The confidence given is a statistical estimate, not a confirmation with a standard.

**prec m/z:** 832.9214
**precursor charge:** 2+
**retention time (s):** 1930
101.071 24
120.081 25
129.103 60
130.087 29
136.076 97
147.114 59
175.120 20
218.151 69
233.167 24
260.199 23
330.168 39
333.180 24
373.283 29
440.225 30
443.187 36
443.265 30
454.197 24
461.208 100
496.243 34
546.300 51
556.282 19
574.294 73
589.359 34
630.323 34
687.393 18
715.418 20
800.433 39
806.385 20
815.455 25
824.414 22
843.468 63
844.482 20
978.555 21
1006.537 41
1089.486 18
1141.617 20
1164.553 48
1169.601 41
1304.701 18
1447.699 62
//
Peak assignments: 147.114: y1 +K, 218.151: y2 +A, 333.180: y3 +D, 496.243: y4 +Y, 715.418: b7, 843.468: b8 +Q, 1006.537: b9 +Y, 1169.601: b10 +Y, 1447.699: b12 +YD, 129.103: y1-H2O, 130.087: y1-NH3, 824.414: parent-NH3^2+, 101.071: imm. Q, 136.076: imm. Y
Leading candidate: RLSTASVQYYYDAK - 99%
Modified residues: none
Precursor error: +4.6 ppm
Intensity explained: 44%
Cleavages seen: 7 of 13
Protein's organism: Saccharomyces cerevisiae

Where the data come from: Biological source: Saccharomyces cerevisiae. The study screens AMPylated (and phosphorylated) proteins in yeast mitochondria from wild-type cells and cells lacking the SelO-family AMPylase Fmp40. Percoll-purified mitochondria from both strains were analysed label-free, alongside Trx3-myc pull-downs from both backgrounds. A role for Atp16 serine 29 modification in ATP synthase coupling was then tested with point mutants. Recorded for this sample: material: mitochondria; genotype: fmp40 deletion; method: Orbitrap Exploris 480, DDA positive mode. Digestion protease: trypsin. Fragmentation = HCD.